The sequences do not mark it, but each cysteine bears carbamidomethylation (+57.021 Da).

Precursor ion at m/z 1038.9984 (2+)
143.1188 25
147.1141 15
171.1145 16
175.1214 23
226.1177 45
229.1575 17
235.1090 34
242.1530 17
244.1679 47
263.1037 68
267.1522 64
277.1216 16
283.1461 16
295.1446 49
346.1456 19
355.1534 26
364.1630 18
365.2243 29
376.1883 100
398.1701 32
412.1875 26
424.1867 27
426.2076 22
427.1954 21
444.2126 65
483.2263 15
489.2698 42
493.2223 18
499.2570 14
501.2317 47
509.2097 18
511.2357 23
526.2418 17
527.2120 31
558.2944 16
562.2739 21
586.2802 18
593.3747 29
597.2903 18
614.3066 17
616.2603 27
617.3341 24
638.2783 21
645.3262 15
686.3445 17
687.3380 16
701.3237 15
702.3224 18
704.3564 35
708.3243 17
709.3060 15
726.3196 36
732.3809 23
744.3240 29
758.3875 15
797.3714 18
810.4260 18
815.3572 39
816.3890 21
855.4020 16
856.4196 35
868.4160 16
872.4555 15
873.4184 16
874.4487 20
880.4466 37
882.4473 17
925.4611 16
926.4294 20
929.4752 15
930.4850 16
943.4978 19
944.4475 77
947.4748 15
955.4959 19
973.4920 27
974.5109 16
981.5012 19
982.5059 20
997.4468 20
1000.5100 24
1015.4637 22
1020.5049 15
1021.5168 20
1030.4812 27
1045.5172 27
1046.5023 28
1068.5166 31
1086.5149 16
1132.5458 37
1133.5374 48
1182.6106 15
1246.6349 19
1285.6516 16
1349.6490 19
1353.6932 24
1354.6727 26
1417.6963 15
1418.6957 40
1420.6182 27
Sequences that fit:
1) DFLLQSSTVAAEAQDGPQEA, probability 0.99
Formula: C88H137N23O35; Share of listed intensity explained: 29%; Bonds covered: 10 of 19; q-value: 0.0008; Neutral mass: 2075.982 Da
Peak assignments: 235.11 (a2), 242.15 (VAA internal), 263.10 (b2), 376.19 (b3), 398.17 (QDGP internal), 412.19 (GPQE internal), 444.21 (y4), 483.23 (y5-H2O), 489.27 (b4), 501.23 (y5), 616.26 (y6), 617.33 (b5), 686.34 (b6-H2O), 687.34 (b6-NH3), 704.36 (b6), 726.32 (y7-H2O), 744.32 (y7), 815.36 (y8), 973.49 (b9-H2O), 1030.48 (p-NH3++), 1045.52 (b10-NH3)

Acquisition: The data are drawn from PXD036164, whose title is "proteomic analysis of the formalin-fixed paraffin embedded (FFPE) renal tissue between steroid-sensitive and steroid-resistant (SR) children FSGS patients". The biological material was derived from Homo sapiens. Sample details: material: kidney biopsy, formalin-fixed paraffin-embedded; clinical group: focal segmental glomerulosclerosis (children). Cleaved with trypsin. Which instrument and fragmentation? Q Exactive HF and HCD.